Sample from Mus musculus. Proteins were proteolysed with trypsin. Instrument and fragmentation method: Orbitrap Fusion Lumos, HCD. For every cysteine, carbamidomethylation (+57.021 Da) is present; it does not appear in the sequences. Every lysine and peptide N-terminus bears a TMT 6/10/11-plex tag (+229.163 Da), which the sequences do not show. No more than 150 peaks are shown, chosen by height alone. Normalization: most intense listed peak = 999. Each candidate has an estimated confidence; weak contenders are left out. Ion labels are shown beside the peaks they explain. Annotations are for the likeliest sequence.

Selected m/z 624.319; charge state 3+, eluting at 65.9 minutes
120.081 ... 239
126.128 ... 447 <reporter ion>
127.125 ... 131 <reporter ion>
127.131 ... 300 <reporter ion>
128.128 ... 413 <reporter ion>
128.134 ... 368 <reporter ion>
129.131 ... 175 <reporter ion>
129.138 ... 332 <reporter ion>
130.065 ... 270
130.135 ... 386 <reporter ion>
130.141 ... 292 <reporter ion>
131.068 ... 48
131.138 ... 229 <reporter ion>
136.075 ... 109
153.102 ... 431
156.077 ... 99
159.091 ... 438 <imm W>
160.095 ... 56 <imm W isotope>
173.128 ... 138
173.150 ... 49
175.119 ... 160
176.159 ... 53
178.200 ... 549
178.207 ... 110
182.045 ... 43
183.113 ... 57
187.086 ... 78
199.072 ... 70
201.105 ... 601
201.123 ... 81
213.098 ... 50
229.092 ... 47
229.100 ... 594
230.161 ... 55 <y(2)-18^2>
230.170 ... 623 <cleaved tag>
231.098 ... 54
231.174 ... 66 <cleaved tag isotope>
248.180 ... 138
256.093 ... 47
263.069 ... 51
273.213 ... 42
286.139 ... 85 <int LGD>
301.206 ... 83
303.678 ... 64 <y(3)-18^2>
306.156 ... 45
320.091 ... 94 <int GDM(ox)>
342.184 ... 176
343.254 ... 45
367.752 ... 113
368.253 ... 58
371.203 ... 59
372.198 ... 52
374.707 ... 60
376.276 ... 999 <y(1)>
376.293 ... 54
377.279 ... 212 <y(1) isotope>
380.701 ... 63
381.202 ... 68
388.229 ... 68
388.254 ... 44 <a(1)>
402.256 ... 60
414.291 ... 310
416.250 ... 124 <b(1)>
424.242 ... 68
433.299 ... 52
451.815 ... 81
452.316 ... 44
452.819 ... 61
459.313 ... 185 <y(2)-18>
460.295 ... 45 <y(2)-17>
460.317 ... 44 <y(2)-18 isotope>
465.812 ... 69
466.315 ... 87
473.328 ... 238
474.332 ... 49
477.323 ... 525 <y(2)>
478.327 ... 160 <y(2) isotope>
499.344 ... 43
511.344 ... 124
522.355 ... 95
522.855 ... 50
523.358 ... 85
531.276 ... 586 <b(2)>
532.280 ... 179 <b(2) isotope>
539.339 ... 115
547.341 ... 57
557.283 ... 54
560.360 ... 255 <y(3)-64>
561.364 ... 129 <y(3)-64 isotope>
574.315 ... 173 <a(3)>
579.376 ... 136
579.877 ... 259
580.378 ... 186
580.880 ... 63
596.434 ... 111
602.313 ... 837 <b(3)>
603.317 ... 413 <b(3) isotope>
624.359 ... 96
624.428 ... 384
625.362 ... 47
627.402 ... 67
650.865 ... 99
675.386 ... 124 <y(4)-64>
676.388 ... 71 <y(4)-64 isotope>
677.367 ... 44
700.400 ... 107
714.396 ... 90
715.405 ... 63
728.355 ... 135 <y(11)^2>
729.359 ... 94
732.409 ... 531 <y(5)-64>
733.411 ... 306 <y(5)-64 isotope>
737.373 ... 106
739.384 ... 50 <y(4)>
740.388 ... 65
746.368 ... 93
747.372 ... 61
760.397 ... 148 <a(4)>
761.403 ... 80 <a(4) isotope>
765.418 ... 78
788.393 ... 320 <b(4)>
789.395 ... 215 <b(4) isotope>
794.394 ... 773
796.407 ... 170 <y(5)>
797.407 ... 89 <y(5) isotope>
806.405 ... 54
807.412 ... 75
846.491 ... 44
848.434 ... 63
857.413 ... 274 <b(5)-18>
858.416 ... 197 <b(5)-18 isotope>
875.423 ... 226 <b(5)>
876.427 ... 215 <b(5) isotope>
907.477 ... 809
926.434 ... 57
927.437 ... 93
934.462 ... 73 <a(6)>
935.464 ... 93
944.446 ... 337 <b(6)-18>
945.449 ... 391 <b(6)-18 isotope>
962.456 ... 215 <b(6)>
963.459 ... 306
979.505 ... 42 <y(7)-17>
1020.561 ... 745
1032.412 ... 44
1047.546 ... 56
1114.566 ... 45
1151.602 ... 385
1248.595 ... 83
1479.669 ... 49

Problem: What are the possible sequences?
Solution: WDAWSSLGDM(ox)TK
Match confidence: 99%

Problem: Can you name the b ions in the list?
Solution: b1, b2, b3, b4, b5 and b6.